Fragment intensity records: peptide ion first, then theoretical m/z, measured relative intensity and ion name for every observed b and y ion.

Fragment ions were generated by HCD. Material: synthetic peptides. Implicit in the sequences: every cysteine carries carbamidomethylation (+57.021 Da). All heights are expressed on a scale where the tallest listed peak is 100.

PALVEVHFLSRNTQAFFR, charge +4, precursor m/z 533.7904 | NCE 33
169.097	24	b2
175.119	13	y1
282.181	9	b3
373.713	13	b7²⁺
381.250	4	b4
469.256	3	y3
508.600	37	y12³⁺
510.292	12	b5
540.293	6	y4
541.623	11	y13³⁺
563.791	9	y9²⁺
584.637	12	y14³⁺
609.361	8	b6
617.660	33	y15³⁺
620.333	47	y10²⁺
655.355	41	y16³⁺
668.352	5	y5
679.034	33	y17³⁺
693.867	100	y11²⁺
746.420	3	b7
762.397	57	y12²⁺
769.399	3	y6
811.931	36	y13²⁺
876.452	60	y14²⁺
883.442	3	y7
925.987	40	y15²⁺

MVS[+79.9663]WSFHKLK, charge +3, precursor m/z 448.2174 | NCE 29
147.113	97	y1
231.116	45	b2
260.197	61	y2
263.179	20	y4²⁺
336.713	8	y5²⁺
380.229	21	y6²⁺
388.292	55	y3
473.269	46	y7²⁺
525.351	61	y4
556.768	41	y8²⁺
672.419	50	y5
759.451	100	y6
945.531	17	y7

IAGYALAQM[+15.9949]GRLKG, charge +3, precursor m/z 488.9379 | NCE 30
185.128	66	b2
204.134	12	y2
242.150	18	b3
317.218	6	y3
403.221	4	y7²⁺
405.213	14	b4
438.740	20	y8²⁺
476.250	16	b5
495.282	27	y9²⁺
530.341	14	y5
530.800	46	y10²⁺
612.332	14	y11²⁺
631.340	6	b12²⁺
640.843	92	y12²⁺
676.361	100	y13²⁺
677.376	40	y6
805.435	23	y7
876.472	44	y8
989.556	16	y9
1060.593	5	y10
1148.588	3	b11

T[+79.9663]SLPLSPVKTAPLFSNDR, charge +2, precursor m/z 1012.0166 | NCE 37
175.119	26	y1
290.146	3	y2
382.137	2	b3
404.189	3	y3
491.221	8	y4
574.807	12	y10²⁺
638.289	6	y5
672.867	17	y12²⁺
716.383	21	y13²⁺
772.925	3	y14²⁺
821.452	69	y15²⁺
848.426	67	y7
919.463	45	y8
1020.511	82	y9
1148.606	40	y10
1247.674	12	y11
1344.727	100	y12
1431.759	31	y13
1544.843	8	y14
1641.896	23	y15

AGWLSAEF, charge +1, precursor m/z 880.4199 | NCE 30
129.066	2	b2
166.086	3	y1
295.129	6	y2
315.145	100	b3
428.229	15	b4
515.261	9	b5
566.282	4	y5
586.298	8	b6
715.341	5	b7